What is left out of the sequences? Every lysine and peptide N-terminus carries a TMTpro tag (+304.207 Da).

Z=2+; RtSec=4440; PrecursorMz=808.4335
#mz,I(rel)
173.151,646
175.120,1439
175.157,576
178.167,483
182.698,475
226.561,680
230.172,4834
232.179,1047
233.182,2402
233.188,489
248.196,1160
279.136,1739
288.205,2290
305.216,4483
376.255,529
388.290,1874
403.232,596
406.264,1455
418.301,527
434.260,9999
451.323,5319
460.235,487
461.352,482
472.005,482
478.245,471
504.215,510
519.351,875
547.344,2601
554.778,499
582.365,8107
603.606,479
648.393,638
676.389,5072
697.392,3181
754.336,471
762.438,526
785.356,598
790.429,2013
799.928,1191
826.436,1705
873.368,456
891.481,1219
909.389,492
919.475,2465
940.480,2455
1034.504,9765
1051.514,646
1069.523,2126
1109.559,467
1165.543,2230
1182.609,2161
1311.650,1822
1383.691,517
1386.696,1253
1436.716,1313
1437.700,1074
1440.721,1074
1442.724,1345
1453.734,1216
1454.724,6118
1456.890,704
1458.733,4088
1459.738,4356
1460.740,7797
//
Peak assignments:
451.323,y1 +K
582.365,y2 +M
697.392,y3 +D
826.436,y4 +E
940.480,y5 +N
1069.523,y6 +E
1182.609,y7 +I
434.260,b1 +E
547.344,b2 +I
676.389,b3 +E
790.429,b4 +N
919.475,b5 +E
1034.504,b6 +D
1165.543,b7 +M
1051.514,y6-H2O
406.264,a1
519.351,a2
648.393,a3
762.438,a4
891.481,a5
799.928,prec-NH3++
305.216,whole tag
ID: EIENEDMK
Posterior probability: 99%
Formula: C56[13C]14H116N12[15N]4O24S
Monoisotopic mass: 1614.8420 Da
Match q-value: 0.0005
Protein: Protein diaphanous homolog 1 (Diaph1, O08808)
Neutral mass: 1614.852 Da

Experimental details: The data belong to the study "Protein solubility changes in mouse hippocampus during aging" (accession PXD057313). Taxonomy: Mus musculus. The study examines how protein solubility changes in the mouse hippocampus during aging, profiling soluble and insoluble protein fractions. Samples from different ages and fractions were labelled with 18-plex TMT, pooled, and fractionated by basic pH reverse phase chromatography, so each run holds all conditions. Conditions of this sample: run type: fraction series; material: hippocampus; fraction: 20. Proteins were proteolysed with trypsin. MS2 spectra: HCD, acquired on Orbitrap Exploris 480.